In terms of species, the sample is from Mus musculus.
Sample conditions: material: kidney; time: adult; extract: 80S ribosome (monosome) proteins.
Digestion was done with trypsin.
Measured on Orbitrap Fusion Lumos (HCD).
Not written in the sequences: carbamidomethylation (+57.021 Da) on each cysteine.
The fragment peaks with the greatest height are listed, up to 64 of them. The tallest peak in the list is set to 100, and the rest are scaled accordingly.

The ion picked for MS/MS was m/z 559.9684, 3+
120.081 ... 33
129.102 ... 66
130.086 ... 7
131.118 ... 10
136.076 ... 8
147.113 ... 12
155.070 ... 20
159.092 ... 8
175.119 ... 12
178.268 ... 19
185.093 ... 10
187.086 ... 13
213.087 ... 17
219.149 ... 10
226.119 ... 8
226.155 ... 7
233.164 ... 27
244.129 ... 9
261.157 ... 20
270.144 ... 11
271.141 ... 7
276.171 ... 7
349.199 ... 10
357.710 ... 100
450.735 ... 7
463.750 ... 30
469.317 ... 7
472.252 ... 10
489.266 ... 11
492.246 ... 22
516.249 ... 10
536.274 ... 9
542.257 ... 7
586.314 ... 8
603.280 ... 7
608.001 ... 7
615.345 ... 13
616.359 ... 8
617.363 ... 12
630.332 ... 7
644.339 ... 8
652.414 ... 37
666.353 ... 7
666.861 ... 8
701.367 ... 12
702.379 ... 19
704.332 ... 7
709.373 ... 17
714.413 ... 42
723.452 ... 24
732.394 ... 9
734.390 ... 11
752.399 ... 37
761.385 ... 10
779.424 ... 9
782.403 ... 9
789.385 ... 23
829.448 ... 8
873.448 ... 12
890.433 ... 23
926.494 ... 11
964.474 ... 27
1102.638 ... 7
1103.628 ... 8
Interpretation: FLTFKDPDPKEVNK (very strong)
Modifications: none
Chemical formula: C78H120N18O23
Calculated mass: 1676.8774 Da
Intensity explained: 56%
Bond coverage: 8 of 13
Precursor neutral mass: 1676.883 Da
Ions assigned:
120.081 ... 33 = imm F
129.102 ... 66 = y1-H2O
130.086 ... 7 = y1-NH3
131.118 ... 10 = ?
136.076 ... 8 = ?
147.113 ... 12 = y1
155.070 ... 20 = ?
159.092 ... 8 = ?
175.119 ... 12 = ?
178.268 ... 19 = ?
185.093 ... 10 = internal DP-CO
187.086 ... 13 = ?
213.087 ... 17 = internal DP
219.149 ... 10 = ?
226.119 ... 8 = ?
226.155 ... 7 = internal PK
233.164 ... 27 = a2
244.129 ... 9 = y2-NH3
261.157 ... 20 = b2
270.144 ... 11 = ?
271.141 ... 7 = ?
276.171 ... 7 = internal FK
349.199 ... 10 = y6-NH3^2
357.710 ... 100 = y6^2
450.735 ... 7 = ?
463.750 ... 30 = y8^2
469.317 ... 7 = ?
472.252 ... 10 = ?
489.266 ... 11 = y4
492.246 ... 22 = internal TFKD
516.249 ... 10 = ?
536.274 ... 9 = ?
542.257 ... 7 = ?
586.314 ... 8 = b10-H2O^2
603.280 ... 7 = ?
608.001 ... 7 = ?
615.345 ... 13 = ?
616.359 ... 8 = ?
617.363 ... 12 = y5
630.332 ... 7 = ?
644.339 ... 8 = ?
652.414 ... 37 = ?
666.353 ... 7 = ?
666.861 ... 8 = ?
701.367 ... 12 = ?
702.379 ... 19 = ?
704.332 ... 7 = ?
709.373 ... 17 = b12^2
714.413 ... 42 = y6
723.452 ... 24 = ?
732.394 ... 9 = ?
734.390 ... 11 = b6-H2O
752.399 ... 37 = b6
761.385 ... 10 = ?
779.424 ... 9 = ?
782.403 ... 9 = ?
789.385 ... 23 = ?
829.448 ... 8 = y7
873.448 ... 12 = ?
890.433 ... 23 = ?
926.494 ... 11 = y8
964.474 ... 27 = b8
1102.638 ... 7 = ?
1103.628 ... 8 = ?